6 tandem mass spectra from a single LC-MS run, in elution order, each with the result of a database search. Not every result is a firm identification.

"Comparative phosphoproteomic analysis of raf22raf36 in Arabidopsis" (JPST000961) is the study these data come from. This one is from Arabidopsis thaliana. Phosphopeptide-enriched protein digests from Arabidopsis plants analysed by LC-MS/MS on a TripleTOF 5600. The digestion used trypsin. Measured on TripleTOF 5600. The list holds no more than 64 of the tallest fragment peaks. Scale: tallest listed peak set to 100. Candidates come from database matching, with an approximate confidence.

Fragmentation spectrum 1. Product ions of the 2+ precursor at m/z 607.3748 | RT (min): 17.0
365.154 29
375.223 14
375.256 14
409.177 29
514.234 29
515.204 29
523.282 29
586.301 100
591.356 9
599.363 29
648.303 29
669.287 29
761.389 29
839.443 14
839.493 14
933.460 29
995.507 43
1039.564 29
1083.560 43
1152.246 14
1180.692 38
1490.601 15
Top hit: no reliable match
Measured neutral mass: 1212.735 Da

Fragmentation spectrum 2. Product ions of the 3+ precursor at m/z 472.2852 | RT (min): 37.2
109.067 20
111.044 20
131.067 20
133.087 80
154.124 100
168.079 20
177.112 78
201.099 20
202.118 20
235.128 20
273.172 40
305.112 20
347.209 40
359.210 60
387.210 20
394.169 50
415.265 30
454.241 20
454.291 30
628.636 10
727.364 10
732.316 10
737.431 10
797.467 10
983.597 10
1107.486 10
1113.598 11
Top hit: no reliable match
Measured neutral mass: 1413.834 Da

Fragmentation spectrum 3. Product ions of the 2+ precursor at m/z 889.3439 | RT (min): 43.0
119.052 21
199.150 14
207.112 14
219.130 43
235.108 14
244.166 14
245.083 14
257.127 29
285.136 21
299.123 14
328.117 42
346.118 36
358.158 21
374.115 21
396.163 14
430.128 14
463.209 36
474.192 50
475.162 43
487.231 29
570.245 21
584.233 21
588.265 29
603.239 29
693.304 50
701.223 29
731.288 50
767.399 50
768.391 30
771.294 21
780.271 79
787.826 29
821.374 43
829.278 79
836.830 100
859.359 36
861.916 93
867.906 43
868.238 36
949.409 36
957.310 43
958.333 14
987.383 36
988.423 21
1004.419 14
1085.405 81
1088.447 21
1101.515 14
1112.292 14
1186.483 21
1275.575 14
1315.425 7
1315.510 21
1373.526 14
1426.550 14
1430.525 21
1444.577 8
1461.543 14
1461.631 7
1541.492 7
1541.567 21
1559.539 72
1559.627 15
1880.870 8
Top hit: unassigned
Measured neutral mass: 1776.673 Da

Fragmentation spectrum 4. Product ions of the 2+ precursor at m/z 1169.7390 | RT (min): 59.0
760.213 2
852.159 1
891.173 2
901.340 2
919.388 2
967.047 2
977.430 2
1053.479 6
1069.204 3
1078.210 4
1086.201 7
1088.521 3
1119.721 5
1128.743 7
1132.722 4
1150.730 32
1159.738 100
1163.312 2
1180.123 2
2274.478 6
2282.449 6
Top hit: no peptide assigned
Measured neutral mass: 2337.463 Da

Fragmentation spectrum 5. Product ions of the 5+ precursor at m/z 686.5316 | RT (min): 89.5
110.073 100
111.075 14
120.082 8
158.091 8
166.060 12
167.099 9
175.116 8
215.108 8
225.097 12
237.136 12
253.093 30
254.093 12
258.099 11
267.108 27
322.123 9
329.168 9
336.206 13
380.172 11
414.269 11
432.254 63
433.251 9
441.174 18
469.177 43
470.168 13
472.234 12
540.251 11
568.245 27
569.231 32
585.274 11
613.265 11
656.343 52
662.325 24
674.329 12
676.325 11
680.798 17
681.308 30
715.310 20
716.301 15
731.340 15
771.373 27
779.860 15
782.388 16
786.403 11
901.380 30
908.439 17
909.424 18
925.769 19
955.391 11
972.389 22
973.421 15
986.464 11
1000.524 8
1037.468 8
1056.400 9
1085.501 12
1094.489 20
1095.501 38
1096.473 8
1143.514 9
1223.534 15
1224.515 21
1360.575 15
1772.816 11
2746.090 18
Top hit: unidentified
Measured neutral mass: 3427.622 Da

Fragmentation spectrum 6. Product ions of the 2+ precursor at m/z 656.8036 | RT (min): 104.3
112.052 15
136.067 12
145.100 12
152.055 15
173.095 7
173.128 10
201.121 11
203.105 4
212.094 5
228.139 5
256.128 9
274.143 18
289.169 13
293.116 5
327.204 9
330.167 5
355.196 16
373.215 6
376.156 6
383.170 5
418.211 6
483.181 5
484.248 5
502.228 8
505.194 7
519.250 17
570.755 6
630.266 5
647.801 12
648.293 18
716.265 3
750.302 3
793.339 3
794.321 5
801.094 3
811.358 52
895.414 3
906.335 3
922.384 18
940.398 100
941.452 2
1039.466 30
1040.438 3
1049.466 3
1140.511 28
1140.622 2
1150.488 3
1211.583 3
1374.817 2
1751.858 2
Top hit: no reliable match
Measured neutral mass: 1311.593 Da